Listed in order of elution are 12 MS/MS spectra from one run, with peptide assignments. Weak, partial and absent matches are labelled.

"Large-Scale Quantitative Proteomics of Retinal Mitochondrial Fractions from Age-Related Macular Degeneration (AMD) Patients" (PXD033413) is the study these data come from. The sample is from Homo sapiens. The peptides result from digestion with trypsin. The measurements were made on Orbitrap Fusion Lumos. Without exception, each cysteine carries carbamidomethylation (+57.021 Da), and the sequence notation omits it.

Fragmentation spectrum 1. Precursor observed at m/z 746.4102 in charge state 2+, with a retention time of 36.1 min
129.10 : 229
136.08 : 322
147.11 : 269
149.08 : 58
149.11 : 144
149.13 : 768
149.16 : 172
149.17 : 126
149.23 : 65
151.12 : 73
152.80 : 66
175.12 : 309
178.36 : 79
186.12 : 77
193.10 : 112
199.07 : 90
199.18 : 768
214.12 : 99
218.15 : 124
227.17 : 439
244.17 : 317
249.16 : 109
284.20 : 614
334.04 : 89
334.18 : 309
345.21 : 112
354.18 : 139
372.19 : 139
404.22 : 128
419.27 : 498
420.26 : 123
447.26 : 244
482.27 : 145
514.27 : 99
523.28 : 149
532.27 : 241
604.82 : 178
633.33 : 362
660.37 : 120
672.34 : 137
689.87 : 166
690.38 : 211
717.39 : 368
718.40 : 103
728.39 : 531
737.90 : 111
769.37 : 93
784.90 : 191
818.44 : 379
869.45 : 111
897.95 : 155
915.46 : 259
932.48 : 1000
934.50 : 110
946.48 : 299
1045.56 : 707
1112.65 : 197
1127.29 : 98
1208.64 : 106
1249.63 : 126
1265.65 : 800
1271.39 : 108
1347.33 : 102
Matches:
1. ILGYINTGKQEGAK	99%
Assigned peaks:
147.11: y1
218.15: y2
404.22: y4
532.27: y5
660.37: y6
717.39: y7
818.44: y8
932.48: y9
1045.56: y10
523.28: y10(2+)
1208.64: y11
604.82: y11(2+)
1265.65: y12
633.33: y12(2+)
689.87: y13(2+)
227.17: b2
284.20: b3
447.26: b4
129.10: y1-H2O
514.27: y5-H2O
915.46: y9-NH3
199.18: a2
419.27: a4
737.90: p-NH3(2+)
186.12: internal-GK
334.18: internal-LGY
136.08: immonium Y
690.38: y13(2+) 13C

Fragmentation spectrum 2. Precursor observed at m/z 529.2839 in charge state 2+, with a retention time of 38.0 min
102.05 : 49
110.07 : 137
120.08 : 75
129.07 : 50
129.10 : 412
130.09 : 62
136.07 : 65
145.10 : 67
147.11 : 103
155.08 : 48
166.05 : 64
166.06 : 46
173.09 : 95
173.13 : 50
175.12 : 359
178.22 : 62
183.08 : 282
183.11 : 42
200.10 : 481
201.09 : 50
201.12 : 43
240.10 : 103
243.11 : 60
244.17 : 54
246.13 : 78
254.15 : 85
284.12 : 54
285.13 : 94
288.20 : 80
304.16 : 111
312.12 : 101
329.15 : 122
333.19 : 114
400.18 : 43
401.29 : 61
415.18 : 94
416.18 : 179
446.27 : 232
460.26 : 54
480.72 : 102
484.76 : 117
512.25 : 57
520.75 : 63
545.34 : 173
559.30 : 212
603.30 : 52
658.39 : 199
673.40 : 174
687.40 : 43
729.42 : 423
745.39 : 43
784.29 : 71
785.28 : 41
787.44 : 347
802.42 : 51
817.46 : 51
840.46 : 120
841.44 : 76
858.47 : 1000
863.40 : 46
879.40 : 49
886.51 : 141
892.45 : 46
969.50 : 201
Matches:
1. AQEAEQLLR	99%
Assigned peaks:
175.12: y1
288.20: y2
401.29: y3
658.39: y5
729.42: y6
858.47: y7
200.10: b2
329.15: b3
400.18: b4
840.46: y7-H2O
841.44: y7-NH3
969.50: y8-NH3
484.76: y8-H2O(2+)
183.08: b2-NH3
312.12: b3-NH3
173.09: internal-EA-CO
201.09: internal-EA
102.05: immonium E

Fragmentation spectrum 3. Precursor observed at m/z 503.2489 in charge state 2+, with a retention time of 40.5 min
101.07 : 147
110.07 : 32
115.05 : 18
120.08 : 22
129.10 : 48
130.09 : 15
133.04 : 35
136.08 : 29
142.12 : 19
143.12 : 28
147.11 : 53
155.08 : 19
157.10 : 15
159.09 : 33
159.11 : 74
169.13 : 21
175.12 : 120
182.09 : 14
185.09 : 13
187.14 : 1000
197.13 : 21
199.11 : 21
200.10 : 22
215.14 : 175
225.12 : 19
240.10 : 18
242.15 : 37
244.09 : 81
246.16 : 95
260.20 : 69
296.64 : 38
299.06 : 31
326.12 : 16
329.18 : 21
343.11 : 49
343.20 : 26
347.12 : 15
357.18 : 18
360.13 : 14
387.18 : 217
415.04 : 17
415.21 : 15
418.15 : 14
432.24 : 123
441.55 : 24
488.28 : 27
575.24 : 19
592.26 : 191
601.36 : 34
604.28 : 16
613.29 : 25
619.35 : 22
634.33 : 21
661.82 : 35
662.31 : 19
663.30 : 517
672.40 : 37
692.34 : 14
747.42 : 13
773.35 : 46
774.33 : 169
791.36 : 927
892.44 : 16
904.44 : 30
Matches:
1. TLQACWAR	99%
Assigned peaks:
175.12: y1
246.16: y2
432.24: y3
592.26: y4
296.64: y4(2+)
663.30: y5
791.36: y6
904.44: y7
215.14: b2
343.20: b3
415.21: y3-NH3
575.24: y4-NH3
774.33: y6-NH3
197.13: b2-H2O
187.14: a2
200.10: internal-QA
242.15: internal-LQ
347.12: internal-CW
360.13: internal-QAC
418.15: internal-ACW
101.07: immonium Q
133.04: immonium C(cam)
159.09: immonium W

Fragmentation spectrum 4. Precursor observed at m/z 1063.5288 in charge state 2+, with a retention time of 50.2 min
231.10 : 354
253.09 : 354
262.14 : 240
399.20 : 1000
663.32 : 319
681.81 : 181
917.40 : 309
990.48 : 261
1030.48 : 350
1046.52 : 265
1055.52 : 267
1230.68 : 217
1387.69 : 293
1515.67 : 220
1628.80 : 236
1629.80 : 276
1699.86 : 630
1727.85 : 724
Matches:
1. LREEMEEITQQQLVHDK	90%
Assigned peaks:
262.14: y2
399.20: y3
917.40: b7
1030.48: b8
1628.80: b13
1727.85: b14
990.48: b16(2+)
1699.86: a14
253.09: internal-HD
1629.80: b13 13C

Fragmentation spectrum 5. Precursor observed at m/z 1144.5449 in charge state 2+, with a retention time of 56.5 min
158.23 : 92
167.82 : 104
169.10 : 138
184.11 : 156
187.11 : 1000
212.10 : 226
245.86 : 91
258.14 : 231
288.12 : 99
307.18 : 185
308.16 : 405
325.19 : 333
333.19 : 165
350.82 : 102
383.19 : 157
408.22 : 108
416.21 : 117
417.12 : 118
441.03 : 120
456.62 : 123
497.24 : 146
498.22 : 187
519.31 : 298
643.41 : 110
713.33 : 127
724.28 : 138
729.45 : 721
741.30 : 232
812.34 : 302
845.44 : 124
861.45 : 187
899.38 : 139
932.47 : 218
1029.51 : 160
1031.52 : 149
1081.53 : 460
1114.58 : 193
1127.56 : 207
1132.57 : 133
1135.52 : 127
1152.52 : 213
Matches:
1. NPLGDDEASATVSKTETSQVAPA	90%
Assigned peaks:
187.11: y2
258.14: y3
1031.52: y10
212.10: b2
325.19: b3
497.24: b5
741.30: b7
812.34: b8
899.38: b9
169.10: y2-H2O
307.18: b3-H2O
308.16: b3-NH3
724.28: b7-NH3
1152.52: b12-H2O
184.11: a2
288.12: internal-EAS
383.19: internal-PLGD
416.21: internal-TSQV
498.22: internal-PLGDD

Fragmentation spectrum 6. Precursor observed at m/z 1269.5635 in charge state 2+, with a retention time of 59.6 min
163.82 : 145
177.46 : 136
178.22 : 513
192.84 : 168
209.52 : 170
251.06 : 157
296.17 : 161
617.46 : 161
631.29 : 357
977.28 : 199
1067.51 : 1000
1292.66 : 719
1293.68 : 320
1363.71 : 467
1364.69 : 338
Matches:
1. EDEEEDDDVVAPKPPIEPEEEK	60%
2. another sequence or form	40%
Assigned peaks:
631.29: y5
1067.51: y9
1292.66: y11
1363.71: y12
977.28: b8

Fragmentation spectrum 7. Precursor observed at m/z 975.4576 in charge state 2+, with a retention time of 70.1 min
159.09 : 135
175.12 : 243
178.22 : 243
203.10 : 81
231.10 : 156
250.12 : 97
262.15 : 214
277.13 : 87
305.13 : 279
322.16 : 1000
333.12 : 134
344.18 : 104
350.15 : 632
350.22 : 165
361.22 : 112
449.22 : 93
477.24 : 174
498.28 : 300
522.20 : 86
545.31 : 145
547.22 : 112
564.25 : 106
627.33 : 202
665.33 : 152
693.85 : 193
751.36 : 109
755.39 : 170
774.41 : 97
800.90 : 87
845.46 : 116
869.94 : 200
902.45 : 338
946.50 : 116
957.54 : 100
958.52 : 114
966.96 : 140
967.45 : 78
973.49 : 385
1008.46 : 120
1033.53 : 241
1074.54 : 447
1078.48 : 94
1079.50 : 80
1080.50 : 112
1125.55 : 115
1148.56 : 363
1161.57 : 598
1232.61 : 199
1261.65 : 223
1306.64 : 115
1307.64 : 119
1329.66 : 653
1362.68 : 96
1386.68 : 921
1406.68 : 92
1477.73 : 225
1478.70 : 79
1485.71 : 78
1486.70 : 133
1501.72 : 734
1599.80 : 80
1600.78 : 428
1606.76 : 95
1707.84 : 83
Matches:
1. WYVDGPASTAFQEHVSR	99%
Assigned peaks:
175.12: y1
262.15: y2
361.22: y3
498.28: y4
627.33: y5
755.39: y6
902.45: y7
973.49: y8
1074.54: y9
1161.57: y10
1232.61: y11
1329.66: y12
665.33: y12(2+)
1386.68: y13
693.85: y13(2+)
1501.72: y14
751.36: y14(2+)
1600.78: y15
800.90: y15(2+)
350.15: b2
449.22: b3
564.25: b4
322.16: a2
966.96: p-NH3(2+)
159.09: immonium W

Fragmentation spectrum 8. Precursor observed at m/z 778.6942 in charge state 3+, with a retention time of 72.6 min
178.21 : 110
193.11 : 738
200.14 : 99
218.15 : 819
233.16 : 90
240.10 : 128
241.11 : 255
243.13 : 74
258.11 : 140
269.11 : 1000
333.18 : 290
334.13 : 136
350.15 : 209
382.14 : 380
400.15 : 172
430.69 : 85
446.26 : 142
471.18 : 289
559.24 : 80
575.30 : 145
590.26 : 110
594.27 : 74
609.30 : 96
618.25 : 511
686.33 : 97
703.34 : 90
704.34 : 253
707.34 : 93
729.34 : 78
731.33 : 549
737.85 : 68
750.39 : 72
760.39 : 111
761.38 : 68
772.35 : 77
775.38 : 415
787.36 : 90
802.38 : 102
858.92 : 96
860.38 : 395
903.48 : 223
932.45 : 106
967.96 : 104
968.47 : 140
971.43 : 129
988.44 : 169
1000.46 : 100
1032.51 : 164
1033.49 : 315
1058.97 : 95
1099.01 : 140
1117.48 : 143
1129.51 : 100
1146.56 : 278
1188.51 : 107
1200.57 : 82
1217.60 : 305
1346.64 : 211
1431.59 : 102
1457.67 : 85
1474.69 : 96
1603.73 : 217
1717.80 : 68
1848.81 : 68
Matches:
1. HMMAFIEQEANEKAEEIDAK	99%
Assigned peaks:
218.15: y2
333.18: y3
446.26: y4
575.30: y5
704.34: y6
775.38: y7
903.48: y8
1032.51: y9
1146.56: y10
1217.60: y11
609.30: y11(2+)
1346.64: y12
1474.69: y13
737.85: y13(2+)
1603.73: y14
802.38: y14(2+)
858.92: y15(2+)
932.45: y16(2+)
967.96: y17(2+)
1033.49: y18(2+)
1099.01: y19(2+)
269.11: b2
400.15: b3
471.18: b4
618.25: b5
731.33: b6
860.38: b7
430.69: b7(2+)
988.44: b8
1117.48: b9
559.24: b9(2+)
1188.51: b10
1431.59: b12
1058.97: b18(2+)
200.14: y2-H2O
686.33: y6-H2O
1200.57: y11-NH3
1457.67: y13-NH3
729.34: y13-NH3(2+)
382.14: b3-H2O
241.11: a2
590.26: a5
703.34: a6
240.10: internal-EQ-H2O
243.13: internal-IE
258.11: internal-EQ
334.13: internal-MMA
350.15: internal-MAF
968.47: y17(2+) 13C

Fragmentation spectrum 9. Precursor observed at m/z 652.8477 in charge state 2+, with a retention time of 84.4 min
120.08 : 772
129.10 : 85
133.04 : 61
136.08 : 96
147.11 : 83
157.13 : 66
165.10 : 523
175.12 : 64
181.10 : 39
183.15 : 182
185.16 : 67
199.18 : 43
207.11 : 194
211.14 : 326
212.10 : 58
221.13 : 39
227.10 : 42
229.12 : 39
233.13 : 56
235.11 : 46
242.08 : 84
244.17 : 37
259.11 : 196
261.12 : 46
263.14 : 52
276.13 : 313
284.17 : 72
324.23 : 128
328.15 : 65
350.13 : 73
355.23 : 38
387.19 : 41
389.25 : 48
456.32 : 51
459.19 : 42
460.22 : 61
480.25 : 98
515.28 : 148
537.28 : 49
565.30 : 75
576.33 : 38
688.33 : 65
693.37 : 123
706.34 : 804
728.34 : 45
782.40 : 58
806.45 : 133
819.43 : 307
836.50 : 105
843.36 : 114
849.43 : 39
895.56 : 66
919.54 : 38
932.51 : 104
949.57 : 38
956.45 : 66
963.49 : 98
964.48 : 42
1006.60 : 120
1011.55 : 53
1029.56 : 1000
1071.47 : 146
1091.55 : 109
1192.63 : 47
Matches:
1. FQPLLPETMTK	99%
Assigned peaks:
147.11: y1
480.25: y4
706.34: y6
819.43: y7
932.51: y8
1029.56: y9
515.28: y9(2+)
276.13: b2
129.10: y1-H2O
688.33: y6-H2O
1011.55: y9-H2O
259.11: b2-NH3
183.15: internal-PL-CO
211.14: internal-PL
227.10: internal-PE
324.23: internal-PLL
328.15: internal-PET
459.19: internal-PETM
120.08: immonium F

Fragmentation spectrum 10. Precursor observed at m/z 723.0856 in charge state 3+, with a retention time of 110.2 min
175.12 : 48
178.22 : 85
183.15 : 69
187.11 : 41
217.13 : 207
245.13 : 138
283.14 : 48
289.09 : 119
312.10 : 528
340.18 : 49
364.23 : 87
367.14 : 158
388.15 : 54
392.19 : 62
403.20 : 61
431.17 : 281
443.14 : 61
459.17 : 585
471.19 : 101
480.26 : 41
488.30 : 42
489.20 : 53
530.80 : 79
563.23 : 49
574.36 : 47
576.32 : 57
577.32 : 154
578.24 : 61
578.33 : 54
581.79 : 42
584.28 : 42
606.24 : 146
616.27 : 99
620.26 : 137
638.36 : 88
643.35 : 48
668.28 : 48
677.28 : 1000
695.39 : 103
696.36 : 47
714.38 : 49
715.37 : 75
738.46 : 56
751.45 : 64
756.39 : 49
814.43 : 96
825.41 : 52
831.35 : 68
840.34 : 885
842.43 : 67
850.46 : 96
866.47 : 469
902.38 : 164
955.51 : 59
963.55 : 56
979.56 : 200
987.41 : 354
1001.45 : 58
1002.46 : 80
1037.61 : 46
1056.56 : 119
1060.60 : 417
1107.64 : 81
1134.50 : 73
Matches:
1. RPSSPLIDIKPIEFGVLSAK	90%
Assigned peaks:
574.36: y6
850.46: y8
963.55: y9
1060.60: y10
530.80: y10(2+)
638.36: b6
751.45: b7
866.47: b8
979.56: b9
1107.64: b10

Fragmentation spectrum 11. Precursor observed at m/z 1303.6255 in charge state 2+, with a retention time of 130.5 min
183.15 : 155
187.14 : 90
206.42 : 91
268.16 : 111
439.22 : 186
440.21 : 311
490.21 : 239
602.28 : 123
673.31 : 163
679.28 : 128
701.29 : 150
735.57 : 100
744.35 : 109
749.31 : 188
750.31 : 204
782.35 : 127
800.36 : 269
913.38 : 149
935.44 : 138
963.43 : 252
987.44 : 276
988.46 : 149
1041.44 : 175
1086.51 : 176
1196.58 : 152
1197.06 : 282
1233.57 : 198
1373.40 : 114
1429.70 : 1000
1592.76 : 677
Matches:
1. TIPLGGDCTVYPVFVNEAAYYEK	90%
Assigned peaks:
439.22: y3
602.28: y4
673.31: y5
744.35: y6
987.44: y8
1086.51: y9
1233.57: y10
1429.70: y12
1592.76: y13
1196.58: y21(2+)
187.14: a2
268.16: internal-PLG
440.21: internal-PLGGD

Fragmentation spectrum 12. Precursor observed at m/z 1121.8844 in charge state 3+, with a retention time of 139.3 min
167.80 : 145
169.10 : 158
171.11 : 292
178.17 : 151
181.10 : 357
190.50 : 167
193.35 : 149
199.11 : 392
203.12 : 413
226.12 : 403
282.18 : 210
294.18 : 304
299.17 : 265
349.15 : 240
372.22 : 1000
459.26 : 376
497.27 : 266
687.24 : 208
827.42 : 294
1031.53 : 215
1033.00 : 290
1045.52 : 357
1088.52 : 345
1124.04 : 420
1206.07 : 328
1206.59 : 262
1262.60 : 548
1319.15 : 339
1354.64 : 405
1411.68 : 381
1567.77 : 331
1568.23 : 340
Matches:
1. MVPTINAINYALGNEMVCRGIWQCLSPQK	90%
Assigned peaks:
372.22: y3
459.26: y4
1088.52: y18(2+)
1124.04: y19(2+)
1262.60: y21(2+)
1319.15: y22(2+)
1354.64: y23(2+)
1411.68: y24(2+)
203.12: a2
171.11: internal-LG
181.10: internal-PT-H2O
199.11: internal-PT
226.12: internal-PQ
299.17: internal-INA
349.15: internal-NYA
497.27: internal-PTINA